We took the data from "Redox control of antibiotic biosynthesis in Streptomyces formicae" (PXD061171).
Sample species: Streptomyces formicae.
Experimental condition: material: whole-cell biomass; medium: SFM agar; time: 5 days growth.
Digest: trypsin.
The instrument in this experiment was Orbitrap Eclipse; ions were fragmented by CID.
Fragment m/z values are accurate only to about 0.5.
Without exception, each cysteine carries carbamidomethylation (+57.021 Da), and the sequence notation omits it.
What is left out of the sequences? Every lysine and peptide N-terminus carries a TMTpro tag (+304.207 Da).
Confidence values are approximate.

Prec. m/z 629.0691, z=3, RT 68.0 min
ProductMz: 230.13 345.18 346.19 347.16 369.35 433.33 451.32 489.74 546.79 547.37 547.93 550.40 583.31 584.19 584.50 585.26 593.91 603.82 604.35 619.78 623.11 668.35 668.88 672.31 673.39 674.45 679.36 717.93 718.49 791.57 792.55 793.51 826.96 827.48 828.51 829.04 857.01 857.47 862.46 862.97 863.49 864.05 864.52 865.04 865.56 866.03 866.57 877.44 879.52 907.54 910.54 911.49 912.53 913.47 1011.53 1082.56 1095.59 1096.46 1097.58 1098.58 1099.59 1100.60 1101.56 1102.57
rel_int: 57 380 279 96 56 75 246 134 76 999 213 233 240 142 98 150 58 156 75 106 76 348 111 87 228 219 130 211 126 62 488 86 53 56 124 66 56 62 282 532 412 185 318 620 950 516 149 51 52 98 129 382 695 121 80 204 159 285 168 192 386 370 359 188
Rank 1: KAGLDLEVK [almost certain, 99%]
Mods: only the fixed ones; Elemental formula: C67[13C]21H152N14[15N]6O23; Monoisotopic mass: 1884.1866 Da; Error: -0.6 ppm; Backbone bonds with an ion: 7 of 8; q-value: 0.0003; From protein: Lipoprotein (KY5_1344c, A0A291Q426); Position in protein: 61-69; Taxon: Streptomyces formicae; Observed mass: 1884.185 Da; Order not shown by the fragments: A2-G3
Peak identities:
mz,ion
369.35,b1^2+
451.32,y1
489.74,b4^2+
547.37,b5^2+
550.40,y2
603.82,b6^2+
623.11,precursor-H2O^3+
668.35,b7^2+
679.36,y3
717.93,b8^2+
791.57,b2-NH3
792.55,y4
793.51,y4 iso1
865.56,b3
907.54,y5